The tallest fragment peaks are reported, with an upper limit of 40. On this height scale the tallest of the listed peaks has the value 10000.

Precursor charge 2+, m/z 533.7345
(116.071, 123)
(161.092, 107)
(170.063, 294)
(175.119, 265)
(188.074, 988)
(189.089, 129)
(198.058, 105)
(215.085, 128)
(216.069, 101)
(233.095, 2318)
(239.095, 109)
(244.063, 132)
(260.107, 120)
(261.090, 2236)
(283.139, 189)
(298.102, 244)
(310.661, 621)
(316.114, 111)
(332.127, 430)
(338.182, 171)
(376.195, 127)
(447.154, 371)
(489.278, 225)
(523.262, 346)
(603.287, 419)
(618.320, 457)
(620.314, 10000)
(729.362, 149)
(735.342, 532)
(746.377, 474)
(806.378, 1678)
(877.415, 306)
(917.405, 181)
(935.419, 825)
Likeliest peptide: MEADPGQYR - almost certain
Mods: none; Molecular formula: C44H67N13O16S; Explained intensity: 84%; Backbone bonds with an ion: 7 of 8; From protein: Basigin (BSG, P35613)
Identified fragments:
mz,ion
175.119,y1
233.095,a2
261.090,b2
283.139,int. PGQ
298.102,int. EAD-H2O
310.661,y5^2+
316.114,int. EAD
332.127,b3
338.182,y2
447.154,b4
523.262,y4
603.287,y5-NH3
620.314,y5
735.342,y6
806.378,y7
917.405,y8-H2O
935.419,y8

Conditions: Biological source: Homo sapiens. Tandem mass spectra were obtained by HCD.